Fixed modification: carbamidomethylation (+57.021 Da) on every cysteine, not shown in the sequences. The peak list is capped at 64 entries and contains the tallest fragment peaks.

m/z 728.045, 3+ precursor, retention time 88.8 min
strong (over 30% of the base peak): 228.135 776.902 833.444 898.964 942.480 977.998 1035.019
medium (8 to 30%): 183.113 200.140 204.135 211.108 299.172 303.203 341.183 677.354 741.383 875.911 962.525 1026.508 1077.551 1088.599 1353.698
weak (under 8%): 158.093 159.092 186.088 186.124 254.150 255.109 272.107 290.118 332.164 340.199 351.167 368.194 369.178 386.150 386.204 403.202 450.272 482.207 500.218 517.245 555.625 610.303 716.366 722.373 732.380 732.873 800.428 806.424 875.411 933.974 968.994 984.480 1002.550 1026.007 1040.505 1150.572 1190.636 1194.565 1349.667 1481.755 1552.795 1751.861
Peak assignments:
| m/z | ion |
|---|---|
| 204.135 | y_2 +GK |
| 303.203 | y_3 +V |
| 450.272 | y_4 +F |
| 610.303 | y_5 +C |
| 806.424 | y_7 +PV |
| 962.525 | y_8 +R |
| 1077.551 | y_9 +D |
| 1190.636 | y_10 +I |
| 1353.698 | y_11 +Y |
| 677.354 | y_11^2 |
| 1481.755 | y_12 +Q |
| 741.383 | y_12^2 |
| 1552.795 | y_13 +A |
| 776.902 | y_13^2 |
| 833.444 | y_14^2 +L |
| 898.964 | y_15^2 +M |
| 942.480 | y_16^2 +S |
| 977.998 | y_17^2 +A |
| 1035.019 | y_18^2 +N |
| 228.135 | b_2 +IN |
| 299.172 | b_3 +A |
| 386.204 | b_4 +S |
| 517.245 | b_5 +M |
| 186.124 | y_2-H2O |
| 732.380 | y_12-H2O^2 |
| 732.873 | y_12-NH3^2 |
| 933.974 | y_16-NH3^2 |
| 968.994 | y_17-H2O^2 |
| 1026.007 | y_18-H2O^2 |
| 1026.508 | y_18-NH3^2 |
| 211.108 | b_2-NH3 |
| 368.194 | b_4-H2O |
| 369.178 | b_4-NH3 |
| 500.218 | b_5-NH3 |
| 200.140 | a_2 |
| 722.373 | prec-NH3^3 |
| 158.093 | internal NA-CO |
| 186.088 | internal NA |
| 272.107 | internal ASM-H2O |
| 290.118 | internal ASM |
| 332.164 | internal SML |
| 403.202 | internal ASML |
Assignment: INASMLAQYIDRPVCFVGK
How sure: 0.99
Modifications: only the fixed ones
Chemical formula: C97H156N26O27S2
Monoisotopic mass: 2181.1075 Da
Bonds covered: 16 of 18
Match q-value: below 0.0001
From protein: Replication protein A 14 kDa subunit (Rpa3, G3HJH9)
Observed mass: 2181.113 Da

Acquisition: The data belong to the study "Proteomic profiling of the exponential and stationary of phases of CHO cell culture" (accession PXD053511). The origin of the sample is Cricetulus griseus. Sample conditions: strain: CHO-K1GS (non-antibody producing); material: cell pellet; medium: CD FortiCHO with 4 mM L-glutamine; treatment: cycloheximide before harvest; dose: 100 µg/ml for 5 min; time: 96 h (exponential phase). The proteins were cleaved with trypsin. Spectra were acquired by HCD fragmentation; the instrument was Orbitrap Eclipse.